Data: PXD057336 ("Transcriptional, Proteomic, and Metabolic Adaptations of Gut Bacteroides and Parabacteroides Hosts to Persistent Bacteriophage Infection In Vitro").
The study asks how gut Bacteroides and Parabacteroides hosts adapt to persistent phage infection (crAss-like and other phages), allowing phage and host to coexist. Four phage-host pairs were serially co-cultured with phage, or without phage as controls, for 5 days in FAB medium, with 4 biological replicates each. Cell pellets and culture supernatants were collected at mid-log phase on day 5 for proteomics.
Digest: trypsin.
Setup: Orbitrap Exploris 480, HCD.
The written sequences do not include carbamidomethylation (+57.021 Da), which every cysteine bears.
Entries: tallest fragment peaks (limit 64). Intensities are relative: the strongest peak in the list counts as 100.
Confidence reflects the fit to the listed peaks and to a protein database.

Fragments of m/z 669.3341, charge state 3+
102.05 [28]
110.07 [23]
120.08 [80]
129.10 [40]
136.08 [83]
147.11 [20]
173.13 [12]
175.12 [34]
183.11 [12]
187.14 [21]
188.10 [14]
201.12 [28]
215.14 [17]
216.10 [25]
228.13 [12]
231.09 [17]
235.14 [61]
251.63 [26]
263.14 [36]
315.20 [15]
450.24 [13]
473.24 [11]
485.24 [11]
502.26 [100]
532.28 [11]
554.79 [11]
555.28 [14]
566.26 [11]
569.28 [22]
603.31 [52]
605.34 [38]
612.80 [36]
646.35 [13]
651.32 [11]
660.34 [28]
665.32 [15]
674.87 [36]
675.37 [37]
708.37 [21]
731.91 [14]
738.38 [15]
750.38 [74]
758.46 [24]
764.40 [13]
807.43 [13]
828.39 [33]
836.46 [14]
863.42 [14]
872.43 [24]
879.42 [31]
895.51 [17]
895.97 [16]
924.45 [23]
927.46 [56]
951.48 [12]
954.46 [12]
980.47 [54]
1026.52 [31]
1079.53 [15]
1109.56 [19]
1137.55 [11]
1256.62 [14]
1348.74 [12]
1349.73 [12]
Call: VYLAEHDVVTEFTPTER
Confidence: near certain
Alternative assignments: none close
Mods: none; Elemental formula: C90H136N22O30; Error: +0.6 ppm; Share of listed intensity explained: 59%; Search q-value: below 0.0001
Assigned peaks:
502.26 → y4
136.08 → imm Y
120.08 → imm F
750.38 → y6
235.14 → a2
927.46 → b8
980.47 → y8
603.31 → y5
263.14 → b2
175.12 → y1
828.39 → b7
879.42 → y7
1026.52 → b9
102.05 → imm E
201.12 → int VT
251.63 → y4^2
872.43 → y15^2
110.07 → imm H
1109.56 → b10-H2O
231.09 → int TE
1079.53 → y9
1256.62 → b11
555.28 → b10-H2O^2
863.42 → y15-H2O^2
173.13 → int VT-CO
183.11 → int VT-H2O
485.24 → y4-NH3